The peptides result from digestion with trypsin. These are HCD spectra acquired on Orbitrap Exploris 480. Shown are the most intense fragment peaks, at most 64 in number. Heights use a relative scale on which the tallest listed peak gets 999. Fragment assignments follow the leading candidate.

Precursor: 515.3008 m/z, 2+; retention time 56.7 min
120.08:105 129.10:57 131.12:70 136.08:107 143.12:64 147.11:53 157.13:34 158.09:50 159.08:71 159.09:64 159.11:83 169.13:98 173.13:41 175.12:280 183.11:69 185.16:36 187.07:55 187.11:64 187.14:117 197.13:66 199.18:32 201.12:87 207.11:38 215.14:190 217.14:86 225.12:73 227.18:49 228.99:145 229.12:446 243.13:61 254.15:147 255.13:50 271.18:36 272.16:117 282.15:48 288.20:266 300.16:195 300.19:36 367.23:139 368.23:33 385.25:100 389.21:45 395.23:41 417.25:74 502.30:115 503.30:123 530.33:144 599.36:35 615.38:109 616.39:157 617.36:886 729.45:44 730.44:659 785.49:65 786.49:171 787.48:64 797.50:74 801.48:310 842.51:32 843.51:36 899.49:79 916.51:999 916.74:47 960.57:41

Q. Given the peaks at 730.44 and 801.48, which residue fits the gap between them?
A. A gap of 71.04 fits alanine (A), residue mass 71.04.

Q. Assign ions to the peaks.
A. y1 +R 175.12 | y2 +L 288.20 | y3 +E 417.25 | y4 +L 530.33 | y5 +S 617.36 | y6 +L 730.44 | y7 +A 801.48 | y8 +N[+0.9840] 916.51 | b2 +LN[+0.9840] 229.12 | b3 +A 300.16 | y1-NH3 158.09 | y2-NH3 271.18 | y5-H2O 599.36 | y8-NH3 899.49 | b3-H2O 282.15 | b4-H2O 395.23 | a2 201.12 | a3 272.16 | int(N[+0.9840]A-CO) 159.08 | int(N[+0.9840]A) 187.07 | int(LE-CO) 215.14 | int(LE-H2O) 225.12 | int(LE) 243.13 | int(ALSL) 385.25

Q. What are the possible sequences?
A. LN[+0.9840]ALSLELR (confident)

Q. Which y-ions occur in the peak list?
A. y1, y2, y3, y4, y5, y6, y7 and y8.